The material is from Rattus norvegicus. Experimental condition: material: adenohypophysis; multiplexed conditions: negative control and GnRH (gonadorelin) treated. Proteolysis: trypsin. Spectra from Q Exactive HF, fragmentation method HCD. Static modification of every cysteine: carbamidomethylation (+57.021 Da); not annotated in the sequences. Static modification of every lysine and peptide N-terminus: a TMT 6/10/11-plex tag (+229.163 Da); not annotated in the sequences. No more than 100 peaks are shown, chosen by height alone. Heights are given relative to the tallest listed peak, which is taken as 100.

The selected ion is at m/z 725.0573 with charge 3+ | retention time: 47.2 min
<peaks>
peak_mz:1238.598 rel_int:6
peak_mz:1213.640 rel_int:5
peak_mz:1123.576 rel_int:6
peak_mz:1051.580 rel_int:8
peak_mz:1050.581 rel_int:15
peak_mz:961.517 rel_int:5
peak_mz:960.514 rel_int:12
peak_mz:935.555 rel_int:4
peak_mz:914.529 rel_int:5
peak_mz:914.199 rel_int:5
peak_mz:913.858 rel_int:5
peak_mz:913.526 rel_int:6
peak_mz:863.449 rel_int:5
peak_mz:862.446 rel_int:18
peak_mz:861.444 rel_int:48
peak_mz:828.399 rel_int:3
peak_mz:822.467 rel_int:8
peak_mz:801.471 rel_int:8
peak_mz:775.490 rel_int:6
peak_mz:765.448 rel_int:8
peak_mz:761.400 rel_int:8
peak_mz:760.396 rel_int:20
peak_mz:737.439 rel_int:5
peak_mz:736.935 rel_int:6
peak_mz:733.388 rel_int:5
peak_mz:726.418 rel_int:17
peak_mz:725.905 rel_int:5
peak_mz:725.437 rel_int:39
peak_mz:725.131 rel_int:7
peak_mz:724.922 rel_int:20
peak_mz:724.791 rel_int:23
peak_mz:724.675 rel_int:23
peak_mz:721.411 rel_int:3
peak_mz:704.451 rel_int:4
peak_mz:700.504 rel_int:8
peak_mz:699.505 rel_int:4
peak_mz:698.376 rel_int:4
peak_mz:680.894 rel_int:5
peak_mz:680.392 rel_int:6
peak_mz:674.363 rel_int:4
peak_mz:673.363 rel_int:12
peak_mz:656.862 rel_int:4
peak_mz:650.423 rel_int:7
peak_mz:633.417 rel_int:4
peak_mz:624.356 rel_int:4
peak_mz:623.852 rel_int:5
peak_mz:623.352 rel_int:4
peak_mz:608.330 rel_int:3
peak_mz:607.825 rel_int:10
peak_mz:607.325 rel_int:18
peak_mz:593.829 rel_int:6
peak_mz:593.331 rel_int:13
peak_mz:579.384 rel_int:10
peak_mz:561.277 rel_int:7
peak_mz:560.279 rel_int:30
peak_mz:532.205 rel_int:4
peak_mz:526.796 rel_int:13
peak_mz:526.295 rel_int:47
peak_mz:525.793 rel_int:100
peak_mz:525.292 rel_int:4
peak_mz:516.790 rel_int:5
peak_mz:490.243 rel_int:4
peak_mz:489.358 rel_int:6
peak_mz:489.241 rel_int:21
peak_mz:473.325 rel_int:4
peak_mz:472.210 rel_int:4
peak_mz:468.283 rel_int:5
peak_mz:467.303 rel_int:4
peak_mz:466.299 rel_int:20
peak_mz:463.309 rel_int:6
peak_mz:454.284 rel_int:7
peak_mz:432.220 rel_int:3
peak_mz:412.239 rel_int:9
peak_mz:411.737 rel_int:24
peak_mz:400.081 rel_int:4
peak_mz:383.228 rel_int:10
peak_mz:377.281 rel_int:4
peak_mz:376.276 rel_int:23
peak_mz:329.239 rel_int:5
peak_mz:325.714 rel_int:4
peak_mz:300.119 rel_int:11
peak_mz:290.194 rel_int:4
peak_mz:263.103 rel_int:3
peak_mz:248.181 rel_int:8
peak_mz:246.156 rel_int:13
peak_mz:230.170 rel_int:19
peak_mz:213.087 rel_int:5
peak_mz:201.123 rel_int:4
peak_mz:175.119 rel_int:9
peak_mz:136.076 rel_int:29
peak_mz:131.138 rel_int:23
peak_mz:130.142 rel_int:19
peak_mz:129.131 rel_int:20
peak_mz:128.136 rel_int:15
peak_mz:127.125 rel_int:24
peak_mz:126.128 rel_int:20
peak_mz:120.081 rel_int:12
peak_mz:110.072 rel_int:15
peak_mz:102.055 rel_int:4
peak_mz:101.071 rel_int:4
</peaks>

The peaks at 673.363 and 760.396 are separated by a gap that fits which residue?
The gap comes to 87.033. The residue that fits is serine (S), residue mass 87.032.

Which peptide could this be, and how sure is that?
VHIADGLDYVTSLAGGEAR
Posterior probability: 0.99

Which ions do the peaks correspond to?
102.055 imm. E, 110.072 imm. H, 126.128 reporter ion, 127.125 reporter ion, 128.136 reporter ion, 129.131 reporter ion, 130.142 reporter ion, 131.138 reporter ion, 136.076 imm. Y, 175.119 y1, 201.123 internal VT, 230.170 tag ion, 246.156 y2, 290.194 b3^2, 325.714 b4^2, 329.239 b1, 383.228 b5^2, 411.737 b6^2, 412.239 b6^2 13C, 432.220 y4, 466.299 b2, 467.303 b2 13C, 468.283 b7^2, 489.241 y5, 490.243 y5 13C, 516.790 b8-H2O^2, 525.793 b8^2, 526.295 b8^2 13C, 526.796 b8^2 13C2, 560.279 y6, 561.277 y6 13C, 579.384 b3, 607.325 b9^2, 607.825 b9^2 13C, 608.330 b9^2 13C2, 650.423 b4, 656.862 b10^2, 673.363 y7, 674.363 y7 13C, 698.376 b11-H2O^2, 760.396 y8, 761.400 y8 13C, 765.448 b5, 822.467 b6, 861.444 y9, 862.446 y9 13C, 863.449 y9 13C2, 935.555 b7, 960.514 y10, 961.517 y10 13C, 1050.581 b8, 1051.580 b8 13C, 1123.576 y11, 1213.640 b9, 1238.598 y12